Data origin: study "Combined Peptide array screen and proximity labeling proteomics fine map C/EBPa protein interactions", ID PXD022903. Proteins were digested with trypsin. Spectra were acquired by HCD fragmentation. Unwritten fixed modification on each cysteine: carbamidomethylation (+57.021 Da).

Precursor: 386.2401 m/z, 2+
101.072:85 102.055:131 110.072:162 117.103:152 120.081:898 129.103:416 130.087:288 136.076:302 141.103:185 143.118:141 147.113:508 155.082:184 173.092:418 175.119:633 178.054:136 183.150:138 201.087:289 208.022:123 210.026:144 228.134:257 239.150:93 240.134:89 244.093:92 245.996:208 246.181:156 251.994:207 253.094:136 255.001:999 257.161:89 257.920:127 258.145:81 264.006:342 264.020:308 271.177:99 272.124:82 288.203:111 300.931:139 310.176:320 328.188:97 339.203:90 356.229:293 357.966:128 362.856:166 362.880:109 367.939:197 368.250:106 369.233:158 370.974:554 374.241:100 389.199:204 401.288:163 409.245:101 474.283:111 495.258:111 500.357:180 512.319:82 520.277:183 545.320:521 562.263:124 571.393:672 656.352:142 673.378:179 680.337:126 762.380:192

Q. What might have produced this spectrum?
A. AEAVLLR
Est. probability: 98%
Alternatives: none

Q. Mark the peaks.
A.
mz,ion
102.055,imm E
173.092,a2
175.119,y1
201.087,b2
271.177,y2-NH3
272.124,b3
288.203,y2
401.288,y3
500.357,y4
571.393,y5